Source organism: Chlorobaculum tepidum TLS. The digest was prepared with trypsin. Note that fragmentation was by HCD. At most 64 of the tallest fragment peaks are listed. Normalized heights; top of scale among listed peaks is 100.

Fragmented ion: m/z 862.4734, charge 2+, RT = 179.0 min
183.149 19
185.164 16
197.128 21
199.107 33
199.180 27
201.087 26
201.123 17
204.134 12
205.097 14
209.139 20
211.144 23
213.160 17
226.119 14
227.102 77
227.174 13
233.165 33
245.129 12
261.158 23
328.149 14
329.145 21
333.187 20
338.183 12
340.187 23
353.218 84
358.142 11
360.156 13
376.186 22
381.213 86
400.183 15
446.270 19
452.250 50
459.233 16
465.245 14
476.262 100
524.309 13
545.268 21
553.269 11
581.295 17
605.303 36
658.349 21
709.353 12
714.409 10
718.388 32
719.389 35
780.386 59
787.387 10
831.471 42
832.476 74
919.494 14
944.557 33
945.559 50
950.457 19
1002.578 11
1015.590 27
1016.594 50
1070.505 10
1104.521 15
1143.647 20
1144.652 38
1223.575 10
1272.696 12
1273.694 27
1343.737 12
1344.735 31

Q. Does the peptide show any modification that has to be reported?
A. Yep: cyclisation to pyroglutamate on the N-terminus.

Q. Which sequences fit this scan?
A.
#1 [Gln->pyro-Glu]-QIGVAEQAIILEPFGR - 99%

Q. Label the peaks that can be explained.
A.
197.13 → a2
329.15 → internal AEQ
340.19 → internal LEP
353.22 → a4
381.21 → b4
400.18 → internal AEQA
452.25 → b5
459.23 → y4-17
476.26 → y4
581.30 → b6
605.30 → y5
709.35 → b7
718.39 → y6
780.39 → b8
831.47 → y7
944.56 → y8
1015.59 → y9
1143.65 → y10
1272.70 → y11
1343.74 → y12